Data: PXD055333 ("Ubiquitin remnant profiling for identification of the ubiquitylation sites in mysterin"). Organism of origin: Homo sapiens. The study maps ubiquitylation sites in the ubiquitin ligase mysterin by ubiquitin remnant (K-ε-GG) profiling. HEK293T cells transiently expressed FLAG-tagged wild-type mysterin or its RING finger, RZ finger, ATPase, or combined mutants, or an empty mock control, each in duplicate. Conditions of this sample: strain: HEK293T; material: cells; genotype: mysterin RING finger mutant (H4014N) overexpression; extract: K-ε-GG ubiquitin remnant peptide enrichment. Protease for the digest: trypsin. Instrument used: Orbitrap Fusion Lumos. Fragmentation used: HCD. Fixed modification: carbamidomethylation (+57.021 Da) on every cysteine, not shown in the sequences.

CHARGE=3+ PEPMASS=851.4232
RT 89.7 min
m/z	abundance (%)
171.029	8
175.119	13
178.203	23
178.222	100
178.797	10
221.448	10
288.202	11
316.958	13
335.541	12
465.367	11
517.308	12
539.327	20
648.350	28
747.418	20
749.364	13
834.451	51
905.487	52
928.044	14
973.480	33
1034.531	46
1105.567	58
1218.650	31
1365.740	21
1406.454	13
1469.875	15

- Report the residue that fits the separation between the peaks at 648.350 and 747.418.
  The spacing of 99.068 matches valine (V), whose residue mass is 99.068.

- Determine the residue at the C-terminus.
  The residue is arginine (R).

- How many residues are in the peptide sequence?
  The peptide has 22 residues.

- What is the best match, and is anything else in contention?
  #1 CIK(+114.04)NDATAQAFLAEASVMTQLR (almost certain, 99%)

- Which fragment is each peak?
  m/z 175.12: y1
m/z 288.20: y2
m/z 517.31: y4
m/z 648.35: y5
m/z 747.42: y6
m/z 834.45: y7
m/z 905.49: y8
m/z 1034.53: y9
m/z 1105.57: y10
m/z 1218.65: y11

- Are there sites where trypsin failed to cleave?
  None present.

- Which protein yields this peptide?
  Tyrosine-protein kinase CSK (CSK, P41240), residues 223 to 244.

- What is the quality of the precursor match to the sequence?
  The theoretical value, m/z 851.4247, yields a relative error of -1.8 ppm.

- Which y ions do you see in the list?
  y1, y2, y4, y5, y6, y7, y8, y9, y10 and y11.